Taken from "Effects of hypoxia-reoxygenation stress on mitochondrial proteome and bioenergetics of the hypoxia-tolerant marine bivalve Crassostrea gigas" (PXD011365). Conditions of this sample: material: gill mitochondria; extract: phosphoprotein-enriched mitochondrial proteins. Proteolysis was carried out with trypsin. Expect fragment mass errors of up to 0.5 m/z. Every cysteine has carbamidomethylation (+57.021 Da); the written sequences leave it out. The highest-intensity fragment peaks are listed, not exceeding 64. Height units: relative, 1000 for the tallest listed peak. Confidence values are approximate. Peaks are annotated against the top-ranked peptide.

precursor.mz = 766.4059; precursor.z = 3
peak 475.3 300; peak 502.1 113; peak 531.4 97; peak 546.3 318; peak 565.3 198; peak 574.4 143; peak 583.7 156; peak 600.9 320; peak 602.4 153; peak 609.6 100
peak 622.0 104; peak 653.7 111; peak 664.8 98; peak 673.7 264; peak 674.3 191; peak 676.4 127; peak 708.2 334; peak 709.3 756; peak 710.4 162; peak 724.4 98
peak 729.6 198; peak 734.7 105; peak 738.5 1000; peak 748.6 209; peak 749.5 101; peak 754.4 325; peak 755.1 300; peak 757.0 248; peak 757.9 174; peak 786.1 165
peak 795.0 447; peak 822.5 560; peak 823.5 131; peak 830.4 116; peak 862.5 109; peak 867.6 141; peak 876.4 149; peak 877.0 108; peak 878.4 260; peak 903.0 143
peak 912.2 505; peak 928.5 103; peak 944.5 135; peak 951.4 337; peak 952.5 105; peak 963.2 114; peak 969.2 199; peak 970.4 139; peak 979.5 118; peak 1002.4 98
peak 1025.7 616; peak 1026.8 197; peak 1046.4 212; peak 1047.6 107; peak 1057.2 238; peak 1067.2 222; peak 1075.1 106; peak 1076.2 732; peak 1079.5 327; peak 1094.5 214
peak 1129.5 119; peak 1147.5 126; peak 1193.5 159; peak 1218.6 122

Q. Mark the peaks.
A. y4 475.3, y5 546.3, b11++ 574.4, b12-H2O++ 600.9, y6 709.3, y6 M+1 710.4, b14++ 738.5, b15++ 795.0, y7 822.5, y7 M+1 823.5, b16++ 876.4, b17++ 912.2, y8 951.4, y8 M+1 952.5, y17++ 963.2, b18++ 969.2, b19++ 1025.7, b10 1046.4, b10 M+1 1047.6, y19++ 1057.2, b20++ 1076.2, y9 1079.5, b11 1147.5, b12 1218.6

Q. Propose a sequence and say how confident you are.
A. ALTSGDKPYITAQELYANLTK
Assignment confidence: very high
Lower-ranked matches: none close

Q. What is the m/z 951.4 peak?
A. Identity of m/z 951.4: y8 - the last 8 residues (ELYANLTK), charge 1+.

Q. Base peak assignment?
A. The peak at m/z 738.5 is the ion b14++, which here means the first 14 residues (ALTSGDKPYITAQE), charge 2+.

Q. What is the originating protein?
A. Spectrin alpha chain (CGI_10025721, K1R401), residues 2418 to 2438 (shared; other genes: 7).